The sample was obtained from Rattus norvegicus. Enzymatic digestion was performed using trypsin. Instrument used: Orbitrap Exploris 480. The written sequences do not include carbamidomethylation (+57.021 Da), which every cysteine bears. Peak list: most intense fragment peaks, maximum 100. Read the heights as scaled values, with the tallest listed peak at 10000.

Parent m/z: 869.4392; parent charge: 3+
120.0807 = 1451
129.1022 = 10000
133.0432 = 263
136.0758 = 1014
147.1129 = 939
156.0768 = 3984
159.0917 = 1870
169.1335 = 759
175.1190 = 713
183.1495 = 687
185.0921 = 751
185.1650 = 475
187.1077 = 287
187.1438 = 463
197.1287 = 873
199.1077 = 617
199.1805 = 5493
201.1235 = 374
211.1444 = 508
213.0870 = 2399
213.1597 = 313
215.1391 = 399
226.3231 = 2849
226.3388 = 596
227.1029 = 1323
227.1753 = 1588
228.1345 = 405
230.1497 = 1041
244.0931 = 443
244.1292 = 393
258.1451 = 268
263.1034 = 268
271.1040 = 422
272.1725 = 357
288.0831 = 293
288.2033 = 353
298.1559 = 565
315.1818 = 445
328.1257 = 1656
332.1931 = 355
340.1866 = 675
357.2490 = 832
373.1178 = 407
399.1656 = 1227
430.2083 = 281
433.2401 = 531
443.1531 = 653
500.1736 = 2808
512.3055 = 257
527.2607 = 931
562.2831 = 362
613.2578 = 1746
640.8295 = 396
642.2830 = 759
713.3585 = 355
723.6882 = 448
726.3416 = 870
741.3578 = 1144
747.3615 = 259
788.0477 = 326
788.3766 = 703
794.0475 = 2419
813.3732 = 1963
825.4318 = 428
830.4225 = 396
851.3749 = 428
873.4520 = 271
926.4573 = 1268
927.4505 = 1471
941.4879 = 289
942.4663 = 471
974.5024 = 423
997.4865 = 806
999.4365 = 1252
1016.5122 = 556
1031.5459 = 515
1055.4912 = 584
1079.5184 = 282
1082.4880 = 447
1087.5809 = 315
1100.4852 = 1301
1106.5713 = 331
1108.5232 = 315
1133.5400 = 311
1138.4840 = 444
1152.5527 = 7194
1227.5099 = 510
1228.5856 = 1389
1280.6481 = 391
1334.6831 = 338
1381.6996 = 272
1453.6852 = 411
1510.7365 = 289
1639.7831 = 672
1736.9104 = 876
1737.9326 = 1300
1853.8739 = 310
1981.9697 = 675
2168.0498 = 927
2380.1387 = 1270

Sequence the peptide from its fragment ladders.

Charge 3+ and m/z 869.4392 put the neutral mass of the precursor at 2605.296 Da.

The y-ion series, read from the C-terminus, with a start of 19.018 (water plus a proton):
y1 156.0768: +137.0590 = H
y2 271.1040: +115.0272 = D
y3 328.1257: +57.0217 = G
y4 443.1531: +115.0274 = D
y5 500.1736: +57.0205 = G
y6 613.2578: +113.0842 = L/I
y7 726.3416: +113.0838 = L/I
y8 813.3732: +87.0316 = S
y9 926.4573: +113.0841 = L/I
y10 1055.4912: +129.0339 = E
y11 1152.5527: +97.0615 = P
y12 1280.6481: +128.0954 = K
y13 1381.6996: +101.0515 = T
y14 1510.7365: +129.0369 = E
y15 1639.7831: +129.0466 = E
y17 1853.8739: +214.0908 = a mass that would fit D + V
y18 1981.9697: +128.0958 = K
y19 2168.0498: +186.0801 = W
y21 2380.1387: +212.0889 = a mass that would fit D + P
Gap between the last y ion and the whole peptide (MH+): 226.16 = a mass that would fit L/I + L/I

Putting the steps together: (226.16 Da)(212.0889 Da)WK(214.0908 Da)EETKPELSLLGDGDH. This is not a full sequence. Mass does not tell L from I, so L stands for either.

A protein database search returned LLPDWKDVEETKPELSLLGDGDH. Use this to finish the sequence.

226.16 Da is LL, whose residues add up to 226.168.
212.0889 Da is PD, whose residues add up to 212.080.
214.0908 Da is DV, whose residues add up to 214.095.
Calculated mass 2605.291 Da; observed 2605.296 Da.

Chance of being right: 99%
Explained peaks: y1 156.0768, y2 271.1040, y3 328.1257, y4 443.1531, y5 500.1736, y6 613.2578, y7 726.3416, y8 813.3732, y9 926.4573, y10 1055.4912, y11 1152.5527, y12 1280.6481, y12++ 640.8295, y13 1381.6996, y14 1510.7365, y15 1639.7831, y17 1853.8739, y17++ 927.4505, y18 1981.9697, y19 2168.0498, y21 2380.1387, y21+++ 794.0475, b2 227.1753, y14-NH3++ 747.3615, a2 199.1805, internal LP-CO 183.1495, internal PD-CO 185.0921, internal PE-CO 199.1077, internal LS 201.1235, internal LP 211.1444, internal PD 213.0870, internal PE 227.1029, internal TK 230.1497, internal KD 244.1292, internal DGD 288.0831, internal WK 315.1818, internal PEL 340.1866, internal PDW 399.1656, internal DWK 430.2083, internal PDWK 527.2607, internal PDWKDV 741.3578, imm(W) 159.0917